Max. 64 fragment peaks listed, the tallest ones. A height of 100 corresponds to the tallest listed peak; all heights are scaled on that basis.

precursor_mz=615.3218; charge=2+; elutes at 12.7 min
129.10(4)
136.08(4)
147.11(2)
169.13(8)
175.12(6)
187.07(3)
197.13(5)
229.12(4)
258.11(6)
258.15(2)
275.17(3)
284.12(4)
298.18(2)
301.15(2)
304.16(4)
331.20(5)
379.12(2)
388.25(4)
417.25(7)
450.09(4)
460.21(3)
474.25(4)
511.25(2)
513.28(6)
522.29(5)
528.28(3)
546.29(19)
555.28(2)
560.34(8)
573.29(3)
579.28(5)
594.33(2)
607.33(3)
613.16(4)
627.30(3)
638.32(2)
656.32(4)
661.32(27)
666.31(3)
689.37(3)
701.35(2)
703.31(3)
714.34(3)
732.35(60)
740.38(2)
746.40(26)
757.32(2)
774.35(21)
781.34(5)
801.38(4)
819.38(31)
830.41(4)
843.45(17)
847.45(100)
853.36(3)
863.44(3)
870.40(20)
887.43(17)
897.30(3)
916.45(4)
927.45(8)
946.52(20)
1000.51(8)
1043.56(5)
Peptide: ADPVTGETALQK
Match probability: 0.99
Modifications: none
Intensity explained: 35%
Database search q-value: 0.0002
Protein match: WW domain-containing protein (PPAR00522_LOCUS7118, A0A7S0UVU5)
Measured neutral mass: 1228.629 Da
Assignments: 129.10 [y1-H2O], 147.11 [y1], 187.07 [b2], 258.15 [y2-NH3], 275.17 [y2], 284.12 [b3], 298.18 [internal PVT], 388.25 [y3], 513.28 [y10-H2O(2+)], 522.29 [y10(2+)], 560.34 [y5], 746.40 [y7], 830.41 [y8-NH3], 847.45 [y8], 946.52 [y9], 1043.56 [y10]

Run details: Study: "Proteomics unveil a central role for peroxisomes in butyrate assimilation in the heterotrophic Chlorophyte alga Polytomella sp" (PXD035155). organism=Polytomella sp. SAG 198.80. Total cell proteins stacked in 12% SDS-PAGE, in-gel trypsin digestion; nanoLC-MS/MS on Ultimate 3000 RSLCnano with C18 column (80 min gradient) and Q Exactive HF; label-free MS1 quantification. Recorded for this sample: strain: SAG 198.80; material: cells; medium: HBP medium with butyrate (1 gC/L); time: exponential growth phase. Proteins were cut into peptides with trypsin. Instrument: Q Exactive HF.